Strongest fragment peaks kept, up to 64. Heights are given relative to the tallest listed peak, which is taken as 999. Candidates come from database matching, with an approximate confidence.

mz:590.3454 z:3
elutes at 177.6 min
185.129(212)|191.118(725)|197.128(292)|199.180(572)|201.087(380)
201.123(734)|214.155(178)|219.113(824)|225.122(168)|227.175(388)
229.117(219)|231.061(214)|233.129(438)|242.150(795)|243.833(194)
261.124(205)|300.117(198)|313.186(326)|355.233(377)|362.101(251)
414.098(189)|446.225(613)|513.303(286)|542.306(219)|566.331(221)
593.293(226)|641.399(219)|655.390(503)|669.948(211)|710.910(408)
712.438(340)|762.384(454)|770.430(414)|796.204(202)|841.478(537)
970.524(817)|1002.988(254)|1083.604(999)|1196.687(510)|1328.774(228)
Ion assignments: y10 at 1083.604 | b2 at 219.113 | y9 at 970.524 | int(IQ) at 242.150 | a2 at 191.118 | int(LL-CO) at 199.180 | y8 at 841.478 | y11 at 1196.687 | y12^2 at 655.390 | y13-NH3^2 at 710.910 | int(LL) at 227.175 | int(EA) at 201.087 | int(IQL) at 355.233 | y7 at 712.438 | int(AIQ) at 313.186 | y5 at 513.303 | y10^2 at 542.306 | y6 at 641.399 | int(AI) at 185.129 | int(IQ-CO) at 214.155
Rank 1: FAIQLLLEEAKLD(-h2o)GVK
Certainty: very likely, 85%
Calculated mass: 1768.0135 Da; Mass error: +0.5 ppm; Source protein: Bacteriochlorophyllide d C-20 methyltransferase (bchU, Q8KGE0); Precursor neutral mass: 1768.014 Da

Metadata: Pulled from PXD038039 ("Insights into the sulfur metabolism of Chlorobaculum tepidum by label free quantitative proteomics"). Source species: Chlorobaculum tepidum TLS. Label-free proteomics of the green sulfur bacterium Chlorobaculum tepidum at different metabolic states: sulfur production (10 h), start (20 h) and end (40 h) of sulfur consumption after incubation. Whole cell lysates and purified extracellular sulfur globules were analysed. Experimental condition: material: whole cell lysate; time: 40 hours post incubation. The peptides result from digestion with trypsin. Frag. method: HCD.